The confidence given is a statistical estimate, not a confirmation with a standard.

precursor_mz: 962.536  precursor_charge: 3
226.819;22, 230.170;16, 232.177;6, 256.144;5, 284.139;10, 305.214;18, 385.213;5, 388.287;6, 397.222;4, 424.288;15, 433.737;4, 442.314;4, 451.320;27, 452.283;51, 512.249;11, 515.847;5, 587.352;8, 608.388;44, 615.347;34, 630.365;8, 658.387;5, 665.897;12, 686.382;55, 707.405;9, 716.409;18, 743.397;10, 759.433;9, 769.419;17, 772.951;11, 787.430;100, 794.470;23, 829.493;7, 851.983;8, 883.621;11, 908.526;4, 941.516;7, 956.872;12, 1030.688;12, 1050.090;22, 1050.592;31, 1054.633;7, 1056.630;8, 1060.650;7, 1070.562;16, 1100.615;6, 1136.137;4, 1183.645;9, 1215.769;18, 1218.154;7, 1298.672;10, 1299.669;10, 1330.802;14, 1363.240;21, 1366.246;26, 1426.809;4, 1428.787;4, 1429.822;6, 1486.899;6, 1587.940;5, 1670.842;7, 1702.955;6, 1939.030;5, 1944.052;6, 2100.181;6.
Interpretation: (+304.21)-FYATPWLDTGVDGQFK(+304.21)K(+304.21), probability 99%
Molecular formula: C118[13C]21H208N24[15N]6O35 | Protein match: PhoD-like phosphatase metallophosphatase domain-containing protein (Bd2384, Q6MKK4) | Protein's organism: Bdellovibrio bacteriovorus | Neutral mass: 2884.586 Da
Peak annotations:
mz,ion
787.430,b4
686.382,b3
452.283,b1
608.388,y5++
615.347,b2
1050.592,y13++ isotope
451.320,y1
794.470,y9++
1050.090,y13++
1215.769,y5
305.214,whole tag
769.419,b4-H2O
1070.562,b6
424.288,a1
1330.802,y6
1030.688,y3
665.897,y6++
512.249,int PWLD
883.621,y2
1299.669,b8 isotope
1298.672,b8
284.139,int PW
1183.645,b7
759.433,a4
587.352,a2
851.983,y10++
1670.842,b12
1218.154,b16++
1702.955,y10
1486.899,y8
1100.615,y14++
256.144,int PW-CO
658.387,a3
515.847,y3++
1587.940,y9
397.222,int PWL
442.314,y2++
908.526,y11++
1136.137,y15++

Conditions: In terms of species, the sample is from Bdellovibrio bacteriovorus HD100. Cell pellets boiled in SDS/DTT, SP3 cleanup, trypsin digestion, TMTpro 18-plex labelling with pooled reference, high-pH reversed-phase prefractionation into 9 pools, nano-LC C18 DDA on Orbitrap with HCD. The sample: strain: HD100 and K-12 MG1655; material: cell pellet; genotype: wild type; medium: Ca/HEPES buffer. Digested with trypsin. Mass spectrometer: Orbitrap Fusion Lumos.